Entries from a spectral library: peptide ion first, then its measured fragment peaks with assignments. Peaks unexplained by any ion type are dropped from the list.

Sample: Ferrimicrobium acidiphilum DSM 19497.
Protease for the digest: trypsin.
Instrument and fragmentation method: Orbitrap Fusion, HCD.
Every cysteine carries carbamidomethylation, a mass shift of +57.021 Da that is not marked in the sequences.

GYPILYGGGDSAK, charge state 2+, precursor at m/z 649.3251
* 136.076[8] <immonium Y>
* 147.113[2] <y1>
* 183.149[45] <int(PI-CO)>
* 193.097[19] <a2>
* 211.144[34] <int(PI)>
* 218.149[1] <y2>
* 221.092[4] <b2>
* 287.101[1] <int(GGGD)>
* 305.183[6] <y3>
* 318.146[12] <b3>
* 324.229[18] <int(PIL)>
* 403.235[3] <a4>
* 420.210[2] <y4>
* 431.230[5] <b4>
* 477.230[2] <y5>
* 487.292[3] <int(YPIL)>
* 516.318[7] <a5>
* 534.253[8] <y6>
* 539.284[45] <y11^2>
* 544.313[6] <b5>
* 573.264[2] <y7-H2O>
* 591.274[45] <y7>
* 736.320[2] <y8-H2O>
* 754.337[80] <y8>
* 849.411[2] <y9-H2O>
* 867.420[100] <y9>
* 980.503[24] <y10>
* 1077.556[31] <y11>
ID confidence: 0.99

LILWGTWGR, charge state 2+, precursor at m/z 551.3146
* 159.092[5] <immonium W>
* 199.181[61] <a2>
* 227.176[60] <b2>
* 272.177[8] <int(LW-CO)>
* 300.170[10] <int(LW)>
* 340.260[17] <b3>
* 438.231[7] <y7^2>
* 519.271[7] <y4>
* 576.291[73] <y5>
* 762.371[92] <y6>
* 875.455[100] <y7>
ID confidence: 0.99

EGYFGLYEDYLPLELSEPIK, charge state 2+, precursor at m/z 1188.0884
* 350.132[13] <b3>
* 357.250[17] <y3>
* 536.216[26] <b5-H2O>
* 554.222[8] <b5>
* 573.323[12] <y5>
* 639.315[12] <a6>
* 649.300[16] <b6-H2O>
* 667.311[9] <b6>
* 686.407[9] <y6>
* 812.357[8] <b7-H2O>
* 1025.591[100] <y9>
* 1138.664[20] <y10>
* 1301.751[17] <y11>
* 1350.604[9] <b11>
* 1416.762[41] <y12>
* 1545.806[43] <y13>
* 1708.874[60] <y14>
* 1878.956[19] <y16>
ID confidence: 0.99